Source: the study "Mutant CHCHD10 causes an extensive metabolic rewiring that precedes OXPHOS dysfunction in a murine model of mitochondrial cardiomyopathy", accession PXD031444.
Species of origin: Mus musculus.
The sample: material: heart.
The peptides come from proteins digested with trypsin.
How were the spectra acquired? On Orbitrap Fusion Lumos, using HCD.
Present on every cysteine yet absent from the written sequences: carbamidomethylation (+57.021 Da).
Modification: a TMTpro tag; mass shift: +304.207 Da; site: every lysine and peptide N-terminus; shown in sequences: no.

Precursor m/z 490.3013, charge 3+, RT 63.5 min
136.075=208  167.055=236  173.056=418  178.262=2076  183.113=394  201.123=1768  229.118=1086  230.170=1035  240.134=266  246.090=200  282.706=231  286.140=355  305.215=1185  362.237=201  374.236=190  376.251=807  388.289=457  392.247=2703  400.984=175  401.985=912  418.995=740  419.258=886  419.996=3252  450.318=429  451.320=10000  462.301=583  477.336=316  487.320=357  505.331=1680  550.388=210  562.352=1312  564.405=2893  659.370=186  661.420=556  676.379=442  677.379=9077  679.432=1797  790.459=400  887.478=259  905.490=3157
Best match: SIGDLDLK
Conf.: very strong, 99%
PTMs: only the fixed ones
Intensity explained: 74%
Backbone bonds with an ion: 7 of 7
Measured neutral mass: 1467.882 Da
Order not shown by the fragments: none
Peak assignments:
451.32,y1
564.41,y2
282.71,y2 2+
679.43,y3
392.25,b1
505.33,b2
562.35,b3
677.38,b4
790.46,b5
905.49,b6
661.42,y3-H2O
487.32,b2-H2O
659.37,b4-H2O
887.48,b6-H2O
477.34,a2
173.06,int. GD
201.12,int. DL-CO
229.12,int. DL
286.14,int. IGD
305.22,tag ion